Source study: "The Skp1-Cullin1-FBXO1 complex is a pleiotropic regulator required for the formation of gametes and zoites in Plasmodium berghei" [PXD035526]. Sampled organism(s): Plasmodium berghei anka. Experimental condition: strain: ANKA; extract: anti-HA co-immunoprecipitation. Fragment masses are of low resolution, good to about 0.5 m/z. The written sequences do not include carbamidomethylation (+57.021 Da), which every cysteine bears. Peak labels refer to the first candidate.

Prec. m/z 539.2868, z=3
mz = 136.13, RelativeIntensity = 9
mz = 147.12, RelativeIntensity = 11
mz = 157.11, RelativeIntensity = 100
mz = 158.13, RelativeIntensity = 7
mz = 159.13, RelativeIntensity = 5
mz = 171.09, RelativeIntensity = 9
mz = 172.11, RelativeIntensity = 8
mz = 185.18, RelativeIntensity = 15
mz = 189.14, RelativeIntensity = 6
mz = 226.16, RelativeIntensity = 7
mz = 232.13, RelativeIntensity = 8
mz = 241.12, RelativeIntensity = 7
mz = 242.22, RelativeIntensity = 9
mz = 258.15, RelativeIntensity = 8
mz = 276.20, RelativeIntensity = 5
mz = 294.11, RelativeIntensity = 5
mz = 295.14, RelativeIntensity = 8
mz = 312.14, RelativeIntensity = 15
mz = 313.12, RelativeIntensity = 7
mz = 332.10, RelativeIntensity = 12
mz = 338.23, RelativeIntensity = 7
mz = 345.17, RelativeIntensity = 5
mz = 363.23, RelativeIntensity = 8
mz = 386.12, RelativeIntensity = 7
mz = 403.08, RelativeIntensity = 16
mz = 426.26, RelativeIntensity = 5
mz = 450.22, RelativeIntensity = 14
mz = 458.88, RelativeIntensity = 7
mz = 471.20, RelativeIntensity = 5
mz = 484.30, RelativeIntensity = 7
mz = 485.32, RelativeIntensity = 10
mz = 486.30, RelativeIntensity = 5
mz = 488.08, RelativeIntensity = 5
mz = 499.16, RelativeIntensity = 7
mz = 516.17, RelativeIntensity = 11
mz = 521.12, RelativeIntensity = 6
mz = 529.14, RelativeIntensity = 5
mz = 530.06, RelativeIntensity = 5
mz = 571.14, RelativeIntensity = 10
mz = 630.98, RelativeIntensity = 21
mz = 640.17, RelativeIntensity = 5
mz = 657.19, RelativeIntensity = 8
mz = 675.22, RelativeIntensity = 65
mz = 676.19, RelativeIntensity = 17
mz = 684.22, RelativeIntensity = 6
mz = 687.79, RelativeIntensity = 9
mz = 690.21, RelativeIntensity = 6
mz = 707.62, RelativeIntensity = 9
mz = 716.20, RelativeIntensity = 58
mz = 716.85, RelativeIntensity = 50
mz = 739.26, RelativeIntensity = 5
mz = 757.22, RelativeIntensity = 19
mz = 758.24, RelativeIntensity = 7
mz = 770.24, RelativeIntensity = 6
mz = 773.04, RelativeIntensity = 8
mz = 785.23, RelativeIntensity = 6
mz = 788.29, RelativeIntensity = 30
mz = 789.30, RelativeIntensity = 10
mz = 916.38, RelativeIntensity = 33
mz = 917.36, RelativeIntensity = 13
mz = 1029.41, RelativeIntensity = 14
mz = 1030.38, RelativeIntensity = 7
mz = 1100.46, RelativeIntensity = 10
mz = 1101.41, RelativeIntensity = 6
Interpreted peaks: 147.12 y1, 276.20 y2, 363.23 y3, 450.22 y4, 675.22 y6, 788.29 y7, 916.38 y8, 1029.41 y9, 1100.46 y10, 630.98 y11^2, 687.79 y12^2, 716.20 y13^2, 773.04 y14^2, 185.18 b2, 242.22 b3, 516.17 b5, 471.20 b9^2, 345.17 y3-H2O, 657.19 y6-H2O, 499.16 b5-NH3, 157.11 a2, 676.19 y6+i, 789.30 y7+i, 917.36 y8+i, 1030.38 y9+i, 1101.41 y10+i
Match: AIGNCAIKLPQSSEK
Chance of being right: 0.99
Next best: none found
Formula: C68H118N20O23S; Theoretical neutral mass: 1614.8399 Da; Mass error: -0.8 ppm; Neutral mass: 1614.839 Da; Residues whose order the peaks leave open: P10-Q11